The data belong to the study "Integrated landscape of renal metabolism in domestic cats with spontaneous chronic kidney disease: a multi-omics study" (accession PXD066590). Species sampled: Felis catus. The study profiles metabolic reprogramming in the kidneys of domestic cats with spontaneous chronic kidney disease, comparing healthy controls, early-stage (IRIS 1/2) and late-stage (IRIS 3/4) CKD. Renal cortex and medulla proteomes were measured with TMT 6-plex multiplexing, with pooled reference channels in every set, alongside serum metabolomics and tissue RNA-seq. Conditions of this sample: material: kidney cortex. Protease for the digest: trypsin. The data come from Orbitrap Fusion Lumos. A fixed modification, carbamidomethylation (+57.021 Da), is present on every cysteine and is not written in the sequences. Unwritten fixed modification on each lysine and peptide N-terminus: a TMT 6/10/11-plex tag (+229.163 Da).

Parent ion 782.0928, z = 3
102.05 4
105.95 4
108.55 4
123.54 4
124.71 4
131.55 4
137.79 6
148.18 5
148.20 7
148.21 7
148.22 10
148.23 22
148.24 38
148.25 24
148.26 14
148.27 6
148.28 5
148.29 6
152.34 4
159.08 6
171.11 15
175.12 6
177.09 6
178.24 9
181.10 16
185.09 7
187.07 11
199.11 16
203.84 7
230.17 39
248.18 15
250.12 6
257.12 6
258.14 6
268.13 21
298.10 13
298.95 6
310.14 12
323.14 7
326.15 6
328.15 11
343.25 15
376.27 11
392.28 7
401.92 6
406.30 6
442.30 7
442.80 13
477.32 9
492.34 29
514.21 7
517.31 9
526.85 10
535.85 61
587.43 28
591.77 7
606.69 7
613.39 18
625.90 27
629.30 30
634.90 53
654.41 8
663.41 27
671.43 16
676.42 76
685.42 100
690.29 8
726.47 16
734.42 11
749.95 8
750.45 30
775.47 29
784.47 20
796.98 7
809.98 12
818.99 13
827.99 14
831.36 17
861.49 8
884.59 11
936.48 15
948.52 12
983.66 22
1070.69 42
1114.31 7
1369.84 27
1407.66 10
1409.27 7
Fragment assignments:
177.09 y2
690.29 y7
587.43 b1
392.28 b3²⁺
884.59 b4
442.80 b4²⁺
983.66 b5
492.34 b5²⁺
1070.69 b6
535.85 b6²⁺
634.90 b8²⁺
1369.84 b9
685.42 b9²⁺
784.47 b11²⁺
827.99 b12²⁺
159.08 y2-H2O
526.85 b6-H2O²⁺
625.90 b8-H2O²⁺
676.42 b9-H2O²⁺
775.47 b11-H2O²⁺
818.99 b12-H2O²⁺
171.11 PT-CO internal
181.10 PT-H2O internal
185.09 SP internal
187.07 EG internal
199.11 PT internal
310.14 PTE-H2O internal
328.15 PTE internal
514.21 PTEGE internal
102.05 imm. E
230.17 intact tag
Best match: KPVTVSPTTPTSPTEGEAS
Confidence: very high
Elemental formula: C96[13C]8H172N22[15N]2O36 | Error: -0.4 ppm | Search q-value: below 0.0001 | From protein: Dynein light intermediate chain (DYNC1LI1, A0ABI7WZB2) | Residues: 506-524 | Taxon: Felis catus | Measured neutral mass: 2343.257 Da | Order not shown by the fragments: P2-V3, P7-T8, P10-T11, P13-E17, A18-S19